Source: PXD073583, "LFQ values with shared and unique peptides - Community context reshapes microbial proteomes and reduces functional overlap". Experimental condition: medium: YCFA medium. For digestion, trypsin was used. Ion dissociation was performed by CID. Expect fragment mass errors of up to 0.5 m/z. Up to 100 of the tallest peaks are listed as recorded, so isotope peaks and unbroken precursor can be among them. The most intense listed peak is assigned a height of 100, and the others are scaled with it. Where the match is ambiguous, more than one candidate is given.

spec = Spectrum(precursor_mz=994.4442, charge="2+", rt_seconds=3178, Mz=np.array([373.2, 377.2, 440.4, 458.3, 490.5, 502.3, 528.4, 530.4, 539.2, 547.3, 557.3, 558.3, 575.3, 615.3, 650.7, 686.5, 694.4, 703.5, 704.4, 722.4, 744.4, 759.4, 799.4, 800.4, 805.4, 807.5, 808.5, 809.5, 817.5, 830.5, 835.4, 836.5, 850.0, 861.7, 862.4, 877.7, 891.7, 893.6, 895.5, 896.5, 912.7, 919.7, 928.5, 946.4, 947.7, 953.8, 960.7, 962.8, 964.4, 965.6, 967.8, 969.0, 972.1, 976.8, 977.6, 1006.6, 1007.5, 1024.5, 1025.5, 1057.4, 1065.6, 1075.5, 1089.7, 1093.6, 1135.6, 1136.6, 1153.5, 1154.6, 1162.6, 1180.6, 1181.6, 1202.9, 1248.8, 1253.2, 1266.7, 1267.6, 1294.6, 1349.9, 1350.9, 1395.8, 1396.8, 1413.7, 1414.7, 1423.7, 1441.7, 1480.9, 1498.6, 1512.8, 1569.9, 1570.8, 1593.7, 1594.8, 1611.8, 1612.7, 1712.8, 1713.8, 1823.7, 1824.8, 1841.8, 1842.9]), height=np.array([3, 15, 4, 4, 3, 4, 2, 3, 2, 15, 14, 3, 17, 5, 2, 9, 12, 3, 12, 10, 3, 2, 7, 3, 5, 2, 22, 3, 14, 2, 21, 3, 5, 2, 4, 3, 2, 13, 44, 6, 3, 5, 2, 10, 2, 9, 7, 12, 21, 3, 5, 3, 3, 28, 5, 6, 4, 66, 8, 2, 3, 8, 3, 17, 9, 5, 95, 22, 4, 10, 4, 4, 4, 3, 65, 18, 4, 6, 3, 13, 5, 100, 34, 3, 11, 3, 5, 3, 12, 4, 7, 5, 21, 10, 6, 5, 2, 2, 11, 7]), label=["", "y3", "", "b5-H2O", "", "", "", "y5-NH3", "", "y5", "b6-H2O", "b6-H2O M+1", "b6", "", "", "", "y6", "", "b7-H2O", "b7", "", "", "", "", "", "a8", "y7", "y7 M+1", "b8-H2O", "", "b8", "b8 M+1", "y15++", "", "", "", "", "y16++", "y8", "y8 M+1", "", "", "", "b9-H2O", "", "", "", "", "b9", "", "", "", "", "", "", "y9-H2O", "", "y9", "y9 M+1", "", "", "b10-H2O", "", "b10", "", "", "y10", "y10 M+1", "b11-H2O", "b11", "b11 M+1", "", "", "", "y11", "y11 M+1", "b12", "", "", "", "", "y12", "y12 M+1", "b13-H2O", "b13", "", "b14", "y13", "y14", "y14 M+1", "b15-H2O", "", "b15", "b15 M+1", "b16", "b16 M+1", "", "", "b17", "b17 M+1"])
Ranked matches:
  SDSEGVFLEESNM(+15.99)GLTEK | 99%
Theoretical neutral mass: 1986.8728 Da; Mass error: +0.5 ppm; Bonds covered: 16 of 17; Protein's organism: Butyrivibrio fibrisolvens